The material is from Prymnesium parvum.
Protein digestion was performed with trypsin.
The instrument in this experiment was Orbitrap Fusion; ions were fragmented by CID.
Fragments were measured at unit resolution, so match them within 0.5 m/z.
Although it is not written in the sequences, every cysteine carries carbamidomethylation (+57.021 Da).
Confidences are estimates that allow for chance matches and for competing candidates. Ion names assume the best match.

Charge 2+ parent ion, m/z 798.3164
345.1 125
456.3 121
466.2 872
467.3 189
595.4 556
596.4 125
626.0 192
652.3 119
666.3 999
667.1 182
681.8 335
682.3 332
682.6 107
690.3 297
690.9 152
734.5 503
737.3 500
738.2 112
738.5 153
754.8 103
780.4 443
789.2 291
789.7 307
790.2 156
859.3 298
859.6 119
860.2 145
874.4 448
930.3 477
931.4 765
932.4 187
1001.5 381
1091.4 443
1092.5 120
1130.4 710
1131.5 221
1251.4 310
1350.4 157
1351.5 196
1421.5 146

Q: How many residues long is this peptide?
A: 14 residues.

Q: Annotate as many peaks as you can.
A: 666.3 is y6+; 466.2 is y4+; 931.4 is y9+; 1130.4 is b10+; 595.4 is y5+; 737.3 is y7+; 930.3 is b8+; 874.4 is y8+; 1091.4 is y10+; 1001.5 is b9+; 1251.4 is y11+; 789.7 is precursor-H2O++; 859.3 is b7+; 690.3 is y12++; 1131.5 is b10+ M+1; 467.3 is y4+ M+1; 932.4 is y9+ M+1; 667.1 is y6+ M+1; 1350.4 is b12+; 1421.5 is b13+; 345.1 is b3+; 596.4 is y5+ M+1; 1092.5 is y10+ M+1; 738.2 is y7+ M+1; 754.8 is y13++

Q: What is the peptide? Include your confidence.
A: SEQCCGHAAEGYAR
Assignment confidence: almost certain, 99%

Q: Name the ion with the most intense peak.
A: mz=666.3; ion=y6+; description=the last 6 residues (AEGYAR), charge 1+

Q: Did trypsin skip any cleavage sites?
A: None.

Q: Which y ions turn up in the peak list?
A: y4, y5, y6, y7, y8, y9, y10, y11, y12 and y13.

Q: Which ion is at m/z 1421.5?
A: The ion b13+ gives the peak at m/z 1421.5; it corresponds to the first 13 residues (SEQCCGHAAEGYA), charge 1+.